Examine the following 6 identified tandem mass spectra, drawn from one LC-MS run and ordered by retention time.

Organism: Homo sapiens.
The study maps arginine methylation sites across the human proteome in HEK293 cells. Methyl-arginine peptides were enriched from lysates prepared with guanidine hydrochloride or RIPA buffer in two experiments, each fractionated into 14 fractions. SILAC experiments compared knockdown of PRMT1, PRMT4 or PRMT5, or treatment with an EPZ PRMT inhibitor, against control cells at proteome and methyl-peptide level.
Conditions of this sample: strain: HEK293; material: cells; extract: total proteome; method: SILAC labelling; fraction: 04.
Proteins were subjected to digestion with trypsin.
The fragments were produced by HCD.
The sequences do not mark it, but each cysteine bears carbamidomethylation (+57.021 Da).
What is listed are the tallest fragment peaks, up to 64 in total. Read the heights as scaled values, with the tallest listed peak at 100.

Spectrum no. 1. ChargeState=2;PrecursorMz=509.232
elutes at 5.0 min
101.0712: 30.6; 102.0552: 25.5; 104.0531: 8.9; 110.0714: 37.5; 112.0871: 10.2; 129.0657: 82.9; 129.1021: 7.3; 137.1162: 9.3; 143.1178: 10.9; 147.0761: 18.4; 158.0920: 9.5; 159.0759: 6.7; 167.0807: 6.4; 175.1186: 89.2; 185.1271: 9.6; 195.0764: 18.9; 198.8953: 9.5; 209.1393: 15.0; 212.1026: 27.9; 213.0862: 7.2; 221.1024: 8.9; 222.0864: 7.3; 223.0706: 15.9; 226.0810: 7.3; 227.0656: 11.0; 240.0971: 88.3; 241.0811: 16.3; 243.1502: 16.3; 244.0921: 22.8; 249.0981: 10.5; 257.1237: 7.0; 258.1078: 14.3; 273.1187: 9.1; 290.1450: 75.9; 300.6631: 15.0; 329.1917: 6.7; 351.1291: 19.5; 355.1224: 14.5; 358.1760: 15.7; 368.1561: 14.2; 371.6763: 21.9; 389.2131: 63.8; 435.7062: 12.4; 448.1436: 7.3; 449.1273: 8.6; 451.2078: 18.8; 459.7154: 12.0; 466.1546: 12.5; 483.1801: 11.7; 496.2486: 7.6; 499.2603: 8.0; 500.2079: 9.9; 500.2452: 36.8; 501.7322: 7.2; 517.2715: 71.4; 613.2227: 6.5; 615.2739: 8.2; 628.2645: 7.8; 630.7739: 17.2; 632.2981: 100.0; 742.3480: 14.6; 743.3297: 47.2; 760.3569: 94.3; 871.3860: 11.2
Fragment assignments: {"175.12": "y1", "290.15": "y2", "389.21": "y3", "517.27": "y4", "632.30": "y5", "760.36": "y6", "258.11": "b2", "158.09": "y1-NH3", "273.12": "y2-NH3", "499.26": "y4-H2O", "500.25": "y4-NH3", "615.27": "y5-NH3", "742.35": "y6-H2O", "743.33": "y6-NH3", "371.68": "y6-H2O^2", "871.39": "y7-NH3", "435.71": "y7-H2O^2", "240.10": "b2-H2O", "241.08": "b2-NH3", "368.16": "b3-H2O", "483.18": "b4-H2O", "102.06": "a1", "244.09": "int QD", "257.12": "int QQ", "500.21": "int QQDQ", "101.07": "imm(Q)", "112.09": "imm(R-NH3)"}
First choice: Q[Deamidated]QQDQVDR 0.90 / QQ[Deamidated]QDQVDR 0.05
Localization is not certain.
Matched intensity: 64%
Measured neutral mass: 1016.449 Da

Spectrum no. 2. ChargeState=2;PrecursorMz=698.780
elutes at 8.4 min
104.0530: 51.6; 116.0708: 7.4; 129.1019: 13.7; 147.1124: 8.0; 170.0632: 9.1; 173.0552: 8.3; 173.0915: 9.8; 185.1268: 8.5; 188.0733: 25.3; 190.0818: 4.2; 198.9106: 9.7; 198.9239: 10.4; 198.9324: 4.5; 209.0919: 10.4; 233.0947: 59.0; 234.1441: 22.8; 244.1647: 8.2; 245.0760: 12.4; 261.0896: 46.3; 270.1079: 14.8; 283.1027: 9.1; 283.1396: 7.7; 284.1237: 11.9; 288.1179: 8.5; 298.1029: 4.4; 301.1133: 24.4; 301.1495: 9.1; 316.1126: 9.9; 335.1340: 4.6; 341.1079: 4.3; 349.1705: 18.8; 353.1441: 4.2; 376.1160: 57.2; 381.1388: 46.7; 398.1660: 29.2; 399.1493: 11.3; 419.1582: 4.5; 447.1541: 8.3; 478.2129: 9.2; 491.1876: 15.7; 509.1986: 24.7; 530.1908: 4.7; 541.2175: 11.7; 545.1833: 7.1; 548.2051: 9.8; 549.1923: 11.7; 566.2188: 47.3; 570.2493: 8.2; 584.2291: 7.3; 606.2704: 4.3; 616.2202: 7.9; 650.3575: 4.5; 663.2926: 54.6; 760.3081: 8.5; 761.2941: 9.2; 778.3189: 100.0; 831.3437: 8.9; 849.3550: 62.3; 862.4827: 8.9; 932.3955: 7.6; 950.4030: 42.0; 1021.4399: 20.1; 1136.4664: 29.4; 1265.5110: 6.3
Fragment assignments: {"147.11": "y1", "234.14": "y2", "349.17": "y3", "478.21": "y4", "606.27": "y5", "663.29": "y6", "778.32": "y7", "849.36": "y8", "950.40": "y9", "1021.44": "y10", "1136.47": "y11", "1265.51": "y12", "261.09": "b2", "376.12": "b3", "447.15": "b4", "548.21": "b5", "129.10": "y1-H2O", "760.31": "y7-H2O", "761.29": "y7-NH3", "831.34": "y8-H2O", "932.40": "y9-H2O", "530.19": "b5-H2O", "233.09": "a2", "419.16": "a4", "173.06": "int N[Deamidated]G", "173.09": "int AT", "245.08": "int ED", "270.11": "int DAT-H2O", "288.12": "int DAT", "298.10": "int EDA-H2O", "301.11": "int N[Deamidated]GQ", "316.11": "int EDA", "104.05": "imm(M)"}
First choice: MEDATAN[Deamidated]GQEDSK 0.99
Matched intensity: 66%
Measured neutral mass: 1395.545 Da

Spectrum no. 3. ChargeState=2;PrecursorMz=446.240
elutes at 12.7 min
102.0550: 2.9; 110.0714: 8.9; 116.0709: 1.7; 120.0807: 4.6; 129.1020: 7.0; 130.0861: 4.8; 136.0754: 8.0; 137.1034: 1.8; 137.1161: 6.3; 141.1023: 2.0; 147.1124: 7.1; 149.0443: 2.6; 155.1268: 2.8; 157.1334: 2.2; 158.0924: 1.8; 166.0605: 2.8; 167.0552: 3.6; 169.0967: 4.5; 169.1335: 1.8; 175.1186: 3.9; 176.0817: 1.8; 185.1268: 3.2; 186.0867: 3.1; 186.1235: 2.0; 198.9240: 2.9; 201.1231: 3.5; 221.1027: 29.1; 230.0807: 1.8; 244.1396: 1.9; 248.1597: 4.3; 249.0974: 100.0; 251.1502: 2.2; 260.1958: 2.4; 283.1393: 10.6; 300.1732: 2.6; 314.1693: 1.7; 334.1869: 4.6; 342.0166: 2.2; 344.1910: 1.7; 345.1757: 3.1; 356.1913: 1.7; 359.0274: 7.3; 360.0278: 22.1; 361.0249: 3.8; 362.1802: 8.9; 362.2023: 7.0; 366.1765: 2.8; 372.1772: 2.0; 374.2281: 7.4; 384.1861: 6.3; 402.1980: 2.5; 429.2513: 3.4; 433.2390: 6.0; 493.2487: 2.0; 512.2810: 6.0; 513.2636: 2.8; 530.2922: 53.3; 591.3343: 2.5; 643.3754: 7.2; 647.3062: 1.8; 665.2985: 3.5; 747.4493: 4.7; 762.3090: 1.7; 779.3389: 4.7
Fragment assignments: {"147.11": "y1", "248.16": "y2", "362.20": "y3", "433.24": "y4", "530.29": "y5", "643.38": "y6", "249.10": "b2", "362.18": "b3", "129.10": "y1-H2O", "130.09": "y1-NH3", "344.19": "y3-H2O", "345.18": "y3-NH3", "512.28": "y5-H2O", "513.26": "y5-NH3", "221.10": "a2", "334.19": "a3", "141.10": "int PA-CO", "158.09": "int AN-CO", "169.10": "int PA", "186.09": "int AN", "251.15": "int HI", "283.14": "int PAN", "384.19": "int PANT", "110.07": "imm(H)"}
First choice: [Gln->pyro-Glu]-QHIPANTK 0.90
Matched intensity: 67%
Measured neutral mass: 890.465 Da

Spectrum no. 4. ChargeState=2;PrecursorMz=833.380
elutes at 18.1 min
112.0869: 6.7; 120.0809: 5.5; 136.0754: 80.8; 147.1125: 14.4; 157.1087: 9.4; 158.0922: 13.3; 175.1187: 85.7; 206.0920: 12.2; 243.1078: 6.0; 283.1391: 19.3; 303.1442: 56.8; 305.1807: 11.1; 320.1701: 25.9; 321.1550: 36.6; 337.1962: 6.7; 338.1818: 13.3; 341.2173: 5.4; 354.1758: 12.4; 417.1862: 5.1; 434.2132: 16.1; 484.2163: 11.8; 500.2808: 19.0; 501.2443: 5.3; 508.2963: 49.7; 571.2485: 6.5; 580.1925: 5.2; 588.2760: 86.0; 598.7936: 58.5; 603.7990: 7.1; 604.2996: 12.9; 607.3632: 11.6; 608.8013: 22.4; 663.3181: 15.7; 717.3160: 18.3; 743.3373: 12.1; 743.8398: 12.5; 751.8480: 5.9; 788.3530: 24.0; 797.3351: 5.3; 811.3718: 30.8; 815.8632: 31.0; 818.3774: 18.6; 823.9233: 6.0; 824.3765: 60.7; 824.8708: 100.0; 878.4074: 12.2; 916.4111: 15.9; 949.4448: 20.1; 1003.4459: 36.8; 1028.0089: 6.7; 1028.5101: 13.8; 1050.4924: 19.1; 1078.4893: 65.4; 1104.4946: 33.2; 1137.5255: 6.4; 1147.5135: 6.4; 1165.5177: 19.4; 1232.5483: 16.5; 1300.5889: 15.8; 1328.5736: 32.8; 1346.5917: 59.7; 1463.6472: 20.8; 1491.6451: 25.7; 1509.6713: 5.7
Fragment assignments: {"175.12": "y1", "338.18": "y2", "501.24": "y3", "588.28": "y4", "717.32": "y5", "788.35": "y6", "916.41": "y7", "1003.45": "y8", "1104.49": "y9", "1232.55": "y10", "1346.59": "y11", "751.85": "y12^2", "320.17": "b2", "434.21": "b3", "663.32": "b5", "878.41": "b7", "949.44": "b8", "1078.49": "b9", "1165.52": "b10", "1328.57": "b11", "1491.65": "b12", "157.11": "y1-H2O", "158.09": "y1-NH3", "321.16": "y2-NH3", "484.22": "y3-NH3", "571.25": "y4-NH3", "743.34": "y12-NH3^2", "303.14": "b2-NH3", "417.19": "b3-NH3", "1147.51": "b10-H2O", "1050.49": "a9", "1137.53": "a10", "1300.59": "a11", "1463.65": "a12", "824.38": "parent-H2O^2", "824.87": "parent-NH3^2", "243.11": "int NQ", "112.09": "imm(R-NH3)", "136.08": "imm(Y)", "743.84": "y12-NH3^2+i"}
First choice: YRNQTSQAESYYR 0.99
Matched intensity: 74%
Measured neutral mass: 1664.745 Da

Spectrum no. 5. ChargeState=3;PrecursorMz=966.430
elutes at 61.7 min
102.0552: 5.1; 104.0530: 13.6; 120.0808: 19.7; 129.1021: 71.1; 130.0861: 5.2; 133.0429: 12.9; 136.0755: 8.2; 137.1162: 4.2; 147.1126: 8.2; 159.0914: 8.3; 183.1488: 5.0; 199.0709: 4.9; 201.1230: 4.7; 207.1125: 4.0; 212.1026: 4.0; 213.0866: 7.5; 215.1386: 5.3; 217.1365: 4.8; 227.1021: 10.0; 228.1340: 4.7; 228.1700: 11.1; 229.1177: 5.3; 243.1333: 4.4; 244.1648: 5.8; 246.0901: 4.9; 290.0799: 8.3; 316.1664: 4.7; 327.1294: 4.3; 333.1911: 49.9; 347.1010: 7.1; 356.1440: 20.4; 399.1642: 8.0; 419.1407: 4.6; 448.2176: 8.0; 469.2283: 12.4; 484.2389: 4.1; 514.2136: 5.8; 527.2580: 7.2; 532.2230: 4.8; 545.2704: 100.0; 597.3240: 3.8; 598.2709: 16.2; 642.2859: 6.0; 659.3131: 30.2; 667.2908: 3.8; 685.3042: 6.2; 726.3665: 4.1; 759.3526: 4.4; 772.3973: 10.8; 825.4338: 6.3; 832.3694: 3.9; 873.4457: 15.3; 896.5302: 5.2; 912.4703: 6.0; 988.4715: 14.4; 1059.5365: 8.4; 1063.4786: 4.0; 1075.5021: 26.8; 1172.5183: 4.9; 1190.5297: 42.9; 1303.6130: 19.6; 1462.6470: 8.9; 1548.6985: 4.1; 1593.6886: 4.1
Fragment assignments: {"147.11": "y1", "333.19": "y2", "448.22": "y3", "545.27": "y4", "659.31": "y5", "772.40": "y6", "873.45": "y7", "988.47": "y8", "1075.50": "y9", "1190.53": "y10", "1303.61": "y11", "1548.70": "y14", "228.17": "b2", "825.43": "b7", "912.47": "b8", "1059.54": "b9", "1462.65": "b13", "1593.69": "b14", "129.10": "y1-H2O", "130.09": "y1-NH3", "316.17": "y2-NH3", "527.26": "y4-H2O", "642.29": "y5-NH3", "1172.52": "y10-H2O", "201.12": "int LD-CO", "212.10": "int NP", "213.09": "int PD", "215.14": "int TL", "227.10": "int PE", "228.13": "int LN", "229.12": "int LD", "243.13": "int EL", "246.09": "int GGM", "290.08": "int CE", "327.13": "int NPD", "347.10": "int CEG", "356.14": "int PEE", "399.16": "int PDW", "419.14": "int DSDT", "469.23": "int PEEL", "484.24": "int KPEE", "598.27": "int PEELE", "685.30": "int PEELES", "102.06": "imm(E)", "104.05": "imm(M)", "120.08": "imm(F)", "133.04": "imm(C(cam))", "159.09": "imm(W)"}
First choice: VKPEELESFCEGGMLDSDTLNPDWK with an M+1 precursor 0.90
Matched intensity: 90%
Measured neutral mass: 2896.268 Da (M+1 peak)

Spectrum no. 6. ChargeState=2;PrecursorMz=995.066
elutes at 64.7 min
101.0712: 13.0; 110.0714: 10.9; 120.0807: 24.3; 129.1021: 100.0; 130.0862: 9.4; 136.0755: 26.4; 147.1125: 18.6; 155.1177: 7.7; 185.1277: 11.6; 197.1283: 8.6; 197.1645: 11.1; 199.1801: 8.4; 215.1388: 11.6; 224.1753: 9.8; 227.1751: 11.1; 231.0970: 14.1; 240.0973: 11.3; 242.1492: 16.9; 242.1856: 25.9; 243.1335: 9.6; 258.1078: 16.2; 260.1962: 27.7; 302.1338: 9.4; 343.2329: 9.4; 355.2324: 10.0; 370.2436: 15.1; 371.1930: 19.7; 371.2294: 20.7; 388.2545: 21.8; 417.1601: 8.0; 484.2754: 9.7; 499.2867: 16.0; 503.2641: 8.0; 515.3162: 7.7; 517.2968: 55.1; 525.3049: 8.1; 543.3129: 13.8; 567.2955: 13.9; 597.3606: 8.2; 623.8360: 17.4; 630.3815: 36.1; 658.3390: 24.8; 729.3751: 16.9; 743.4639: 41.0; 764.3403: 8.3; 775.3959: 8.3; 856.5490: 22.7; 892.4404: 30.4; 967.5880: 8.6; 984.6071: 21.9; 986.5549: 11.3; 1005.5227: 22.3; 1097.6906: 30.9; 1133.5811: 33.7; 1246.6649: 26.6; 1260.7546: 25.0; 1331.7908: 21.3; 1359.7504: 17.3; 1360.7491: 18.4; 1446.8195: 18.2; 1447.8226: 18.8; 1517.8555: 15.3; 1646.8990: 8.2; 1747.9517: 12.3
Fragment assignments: {"147.11": "y1", "260.20": "y2", "388.25": "y3", "517.30": "y4", "630.38": "y5", "743.46": "y6", "856.55": "y7", "984.61": "y8", "1097.69": "y9", "1260.75": "y10", "1331.79": "y11", "1446.82": "y12", "1517.86": "y13", "1646.90": "y14", "1747.95": "y15", "242.19": "b2", "343.23": "b3", "543.31": "b5", "658.34": "b6", "729.38": "b7", "892.44": "b8", "1005.52": "b9", "503.26": "b9^2", "1133.58": "b10", "567.30": "b10^2", "1246.66": "b11", "623.84": "b11^2", "1359.75": "b12", "129.10": "y1-H2O", "130.09": "y1-NH3", "370.24": "y3-H2O", "371.23": "y3-NH3", "499.29": "y4-H2O", "967.59": "y8-NH3", "224.18": "b2-H2O", "525.30": "b5-H2O", "515.32": "a5", "986.55": "parent-NH3^2", "197.13": "int LT-H2O", "199.18": "int IL-CO", "215.14": "int LT", "227.18": "int IL", "231.10": "int TE", "240.10": "int EQ-H2O", "242.15": "int LQ", "243.13": "int IE", "258.11": "int EQ", "302.13": "int TEA", "355.23": "int LQI", "371.19": "int IEQ", "417.16": "int TEAD", "484.28": "int LIEQ", "101.07": "imm(Q)", "136.08": "imm(Y)", "1360.75": "b12+i", "1447.82": "y12+i"}
First choice: KLTEADAYLQILIEQLK 0.99
Matched intensity: 92%
Measured neutral mass: 1988.117 Da